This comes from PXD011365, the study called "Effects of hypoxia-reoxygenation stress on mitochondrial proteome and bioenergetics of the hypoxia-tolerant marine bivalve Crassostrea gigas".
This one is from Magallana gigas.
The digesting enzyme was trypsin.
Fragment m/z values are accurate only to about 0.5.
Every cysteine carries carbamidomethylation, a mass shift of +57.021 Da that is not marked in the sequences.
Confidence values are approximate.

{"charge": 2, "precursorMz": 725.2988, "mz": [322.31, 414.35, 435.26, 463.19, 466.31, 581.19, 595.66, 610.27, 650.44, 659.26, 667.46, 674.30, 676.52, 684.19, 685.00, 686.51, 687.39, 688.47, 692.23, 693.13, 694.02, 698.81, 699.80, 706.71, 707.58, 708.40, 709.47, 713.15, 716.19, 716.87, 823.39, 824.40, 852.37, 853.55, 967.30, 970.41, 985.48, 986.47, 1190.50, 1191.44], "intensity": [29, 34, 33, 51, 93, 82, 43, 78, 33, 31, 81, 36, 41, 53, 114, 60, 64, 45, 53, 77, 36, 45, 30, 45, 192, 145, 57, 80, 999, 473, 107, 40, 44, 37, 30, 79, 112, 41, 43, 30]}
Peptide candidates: {"QMGYM[Oxidation]NQDGSFR": "almost certain"}
Modified residues: oxidation on M5 | Chemical formula: C59H88N18O21S2 | Calculated monoisotopic mass: 1448.5813 Da | Mass error: +1.2 ppm | Share of listed intensity explained: 46% | Bond coverage: 6 of 11 | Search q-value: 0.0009 | Precursor neutral mass: 1448.583 Da | Stretches of unproven order: Q1-M2, G3-Y4, N6-Q7, G9-S10, F11-R12
Peak identities:
y2 322.31
b4-NH3 463.19
y4 466.31
y5 581.19
b5-NH3 610.27
y6-NH3 692.23
precursor-H2O++ 716.19
y7 823.39
y7 isotope 824.40
b7-NH3 852.37
b8-NH3 967.30
y8 970.41
y10 1190.50
y10 isotope 1191.44